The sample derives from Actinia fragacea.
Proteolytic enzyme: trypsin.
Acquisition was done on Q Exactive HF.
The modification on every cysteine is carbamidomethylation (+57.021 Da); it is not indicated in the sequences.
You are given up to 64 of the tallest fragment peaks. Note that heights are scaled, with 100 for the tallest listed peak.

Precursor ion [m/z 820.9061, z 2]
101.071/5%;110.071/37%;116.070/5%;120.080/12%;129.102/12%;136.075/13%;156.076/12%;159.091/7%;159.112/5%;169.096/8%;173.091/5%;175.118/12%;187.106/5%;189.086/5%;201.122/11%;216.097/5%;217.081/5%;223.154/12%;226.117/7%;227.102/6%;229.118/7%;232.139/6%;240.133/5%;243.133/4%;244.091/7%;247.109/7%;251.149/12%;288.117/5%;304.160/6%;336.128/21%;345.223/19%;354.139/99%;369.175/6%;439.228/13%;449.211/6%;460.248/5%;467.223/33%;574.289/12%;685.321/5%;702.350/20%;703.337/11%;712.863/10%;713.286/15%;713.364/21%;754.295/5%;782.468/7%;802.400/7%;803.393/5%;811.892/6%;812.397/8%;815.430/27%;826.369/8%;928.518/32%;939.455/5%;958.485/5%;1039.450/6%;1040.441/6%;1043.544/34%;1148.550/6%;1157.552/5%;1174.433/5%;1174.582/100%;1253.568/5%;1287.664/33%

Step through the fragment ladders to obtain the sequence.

Precursor m/z 820.9061, charge 2+, neutral mass 1639.798 Da.

Starting from water plus a proton (19.018), the y series reads from the C-terminus:
y1 175.118: +156.100 = R
y2 232.139: +57.021 = G
y3 345.223: +113.084 = L/I
y4 460.248: +115.025 = D
y5 574.289: +114.041 = N
y6 702.350: +128.061 = Q
y7 815.430: +113.080 = L/I
y8 928.518: +113.088 = L/I
y9 1043.544: +115.026 = D
y10 1174.582: +131.038 = M
y11 1287.664: +113.082 = L/I
Last y -> MH+ (whole peptide): 353.14 = an unread stretch

b series, N-terminal end first, starting from the mass of a proton (1.007):
b2 217.081: +216.074 = a gap that may be D + T, or E + S (this step gives no order)
b3 354.139: +137.058 = H
b4 467.223: +113.084 = L/I
b6 713.286: +246.063 = a gap that may be D + M (this step gives no order)
b7 826.369: +113.083 = L/I
b8 939.455: +113.086 = L/I

Together the steps give <gap 216.074>HLMDLLQNDLGR, with each open stretch written as its mass. Each L may be isoleucine.

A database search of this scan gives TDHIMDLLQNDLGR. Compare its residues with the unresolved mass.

Gap 216.074 -> TD (216.075)
Peptide mass: 1639.799 Da (calculated).

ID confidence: 99%
Annotated peaks: 101.07 is imm(Q) | 110.07 is imm(H) | 175.12 is y_1 | 189.09 is a_2 | 201.12 is DL-CO internal | 217.08 is b_2 | 223.15 is HI-CO internal | 229.12 is DL internal | 232.14 is y_2 | 251.15 is HI internal | 336.13 is b_3-H2O | 345.22 is y_3 | 354.14 is b_3 | 439.23 is a_4 | 449.21 is b_4-H2O | 460.25 is y_4 | 467.22 is b_4 | 574.29 is y_5 | 685.32 is y_6-NH3 | 702.35 is y_6 | 712.86 is y_12++ | 713.29 is b_6 | 811.89 is precursor-H2O++ | 812.40 is precursor-NH3++ | 815.43 is y_7 | 826.37 is b_7 | 928.52 is y_8 | 939.46 is b_8 | 1043.54 is y_9 | 1157.55 is y_10-NH3 | 1174.58 is y_10 | 1287.66 is y_11